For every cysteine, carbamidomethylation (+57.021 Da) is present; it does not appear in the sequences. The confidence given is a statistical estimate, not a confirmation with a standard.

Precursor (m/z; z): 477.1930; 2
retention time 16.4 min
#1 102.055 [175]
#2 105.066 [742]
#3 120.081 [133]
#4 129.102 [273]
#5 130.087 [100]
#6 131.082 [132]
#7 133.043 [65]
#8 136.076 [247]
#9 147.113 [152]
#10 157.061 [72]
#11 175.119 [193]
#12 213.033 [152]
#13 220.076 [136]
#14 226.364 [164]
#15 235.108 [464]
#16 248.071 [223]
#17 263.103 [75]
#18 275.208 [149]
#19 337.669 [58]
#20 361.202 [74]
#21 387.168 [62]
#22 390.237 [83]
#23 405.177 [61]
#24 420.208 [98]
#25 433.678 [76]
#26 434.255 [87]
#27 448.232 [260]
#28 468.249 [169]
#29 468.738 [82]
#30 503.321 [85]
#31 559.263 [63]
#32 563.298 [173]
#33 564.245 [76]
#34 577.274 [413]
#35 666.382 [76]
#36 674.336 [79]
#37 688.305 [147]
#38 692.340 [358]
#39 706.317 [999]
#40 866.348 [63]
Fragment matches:
706.317: y5
577.274: y4
448.232: y3
248.071: b2
175.119: y1
102.055: imm. E
688.305: y5-18
220.076: a2
433.678: y6^2+
361.202: y2
133.043: imm. C(cam)
866.348: y6
559.263: y4-18
Top candidate: SCEESWR - confident
Formula: C38H56N12O15S
Calculated mass: 952.3709 Da
Precursor error: +0.6 ppm
Cleavages seen: 6 of 6
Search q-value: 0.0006
Protein: Kinesin-like protein KIF1C (KIF1C, O43896)
Residues: 684-690

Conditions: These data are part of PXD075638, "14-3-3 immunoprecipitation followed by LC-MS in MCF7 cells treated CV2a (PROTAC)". Species: Homo sapiens. Recorded for this sample: strain: MCF7; material: cells; extract: pan-14-3-3 immunoprecipitation. Digested with trypsin. Recorded with HCD fragmentation (instrument: Orbitrap Exploris 480).